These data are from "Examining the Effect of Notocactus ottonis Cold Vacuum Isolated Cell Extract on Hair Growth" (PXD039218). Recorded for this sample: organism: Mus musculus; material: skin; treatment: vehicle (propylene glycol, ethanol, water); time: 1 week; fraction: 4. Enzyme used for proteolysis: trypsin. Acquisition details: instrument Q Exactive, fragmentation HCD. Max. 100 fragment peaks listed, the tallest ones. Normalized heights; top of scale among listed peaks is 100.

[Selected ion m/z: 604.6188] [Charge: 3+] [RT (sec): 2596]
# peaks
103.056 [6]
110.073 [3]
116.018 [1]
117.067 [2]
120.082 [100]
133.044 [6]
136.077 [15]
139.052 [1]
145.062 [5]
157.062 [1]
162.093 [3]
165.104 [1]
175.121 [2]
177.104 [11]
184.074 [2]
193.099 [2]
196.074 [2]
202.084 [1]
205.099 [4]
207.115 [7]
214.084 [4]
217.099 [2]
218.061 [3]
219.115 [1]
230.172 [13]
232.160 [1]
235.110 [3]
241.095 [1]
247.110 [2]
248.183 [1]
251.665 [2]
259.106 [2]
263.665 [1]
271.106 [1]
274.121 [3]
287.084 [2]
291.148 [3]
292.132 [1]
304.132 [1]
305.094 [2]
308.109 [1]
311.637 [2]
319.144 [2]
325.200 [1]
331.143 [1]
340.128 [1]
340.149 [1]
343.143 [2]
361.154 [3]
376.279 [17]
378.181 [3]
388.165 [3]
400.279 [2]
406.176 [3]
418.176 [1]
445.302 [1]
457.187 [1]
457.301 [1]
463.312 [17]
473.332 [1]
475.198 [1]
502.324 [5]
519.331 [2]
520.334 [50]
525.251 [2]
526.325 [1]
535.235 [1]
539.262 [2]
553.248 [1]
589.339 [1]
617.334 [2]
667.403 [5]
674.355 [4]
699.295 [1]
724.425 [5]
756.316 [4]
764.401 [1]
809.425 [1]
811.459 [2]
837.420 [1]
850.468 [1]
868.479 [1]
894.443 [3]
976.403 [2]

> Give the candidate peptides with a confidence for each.
FSGGGFC[+57.0215]GSSGSGFGSK[+229.1629]
Reliability: 99%

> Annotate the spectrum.
m/z 117.067: internal SG-CO
m/z 120.082: immonium F
m/z 133.044: immonium C(cam)
m/z 145.062: internal SG
m/z 177.104: internal GF-CO
m/z 184.074: internal SGG-H2O
m/z 202.084: internal SGG
m/z 205.099: internal GF
m/z 207.115: a2+
m/z 217.099: b2-H2O+
m/z 218.061: internal C[+57.0215]G
m/z 230.172: intact tag
m/z 232.160: y2++
m/z 235.110: b2+
m/z 251.665: y3-H2O++
m/z 259.106: internal SGGG
m/z 274.121: b3-H2O+
m/z 287.084: internal C[+57.0215]GS-H2O
m/z 292.132: b3+
m/z 305.094: internal C[+57.0215]GS
m/z 308.109: internal FC[+57.0215]
m/z 319.144: internal GGGF
m/z 325.200: y4-H2O++
m/z 331.143: b4-H2O+
m/z 376.279: y1+
m/z 378.181: a5+
m/z 388.165: b5-H2O+
m/z 406.176: b5+
m/z 445.302: y2-H2O+
m/z 463.312: y2+
m/z 502.324: y3-H2O+
m/z 520.334: y3+
m/z 525.251: a6+
m/z 535.235: b6-H2O+
m/z 553.248: b6+
m/z 667.403: y4+
m/z 724.425: y5+
m/z 811.459: y6+
m/z 850.468: y7-H2O+
m/z 868.479: y7+

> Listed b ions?
b2, b3, b5 and b6.

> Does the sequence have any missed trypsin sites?
No missed cleavages.